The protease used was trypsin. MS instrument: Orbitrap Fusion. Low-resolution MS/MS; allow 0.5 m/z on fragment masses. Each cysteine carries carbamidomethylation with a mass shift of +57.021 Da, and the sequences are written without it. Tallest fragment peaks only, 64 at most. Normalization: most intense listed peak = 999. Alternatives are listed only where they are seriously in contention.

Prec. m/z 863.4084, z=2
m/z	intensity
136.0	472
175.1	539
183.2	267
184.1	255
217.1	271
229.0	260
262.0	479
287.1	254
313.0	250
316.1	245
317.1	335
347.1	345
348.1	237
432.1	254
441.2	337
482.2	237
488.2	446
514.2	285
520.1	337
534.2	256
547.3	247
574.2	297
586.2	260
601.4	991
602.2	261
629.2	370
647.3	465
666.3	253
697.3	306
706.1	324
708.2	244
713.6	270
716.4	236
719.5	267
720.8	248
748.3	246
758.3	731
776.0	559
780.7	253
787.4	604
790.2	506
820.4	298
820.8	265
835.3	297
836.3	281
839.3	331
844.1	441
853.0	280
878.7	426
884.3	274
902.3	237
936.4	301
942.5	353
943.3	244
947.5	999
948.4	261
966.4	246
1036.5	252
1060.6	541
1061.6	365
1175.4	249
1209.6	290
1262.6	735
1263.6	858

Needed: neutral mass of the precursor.
Multiplying (m/z − 1.00728) by 2 gives a neutral mass of 1724.802 Da.

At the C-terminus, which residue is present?
Arginine, i.e. R.

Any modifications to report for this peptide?
No, none.

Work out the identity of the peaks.
262.0 y2 +SR, 488.2 y4 +LI, 601.4 y5 +I, 716.4 y6 +D, 787.4 y7 +A, 947.5 y8 +C, 1060.6 y9 +L, 1175.4 y10 +D, 1262.6 y11 +S, 317.1 b3 +DSN, 666.3 b6 +FSD, 534.2 b5-NH3, 175.1 y1 or a2, 602.2 y5 iso1, 948.4 y8 iso1, 1061.6 y9 iso1

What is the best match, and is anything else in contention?
DSNFSDLCADILISR
Reliability: 99%

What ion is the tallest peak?
The peak at m/z 947.5 is y8: the last 8 residues (CADILISR), charge 1+.

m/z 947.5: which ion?
At m/z 947.5 the ion is y8, which denotes the last 8 residues (CADILISR), charge 1+.

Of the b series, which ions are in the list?
b3 and b6.

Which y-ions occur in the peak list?
y2, y4, y5, y6, y7, y8, y9, y10 and y11.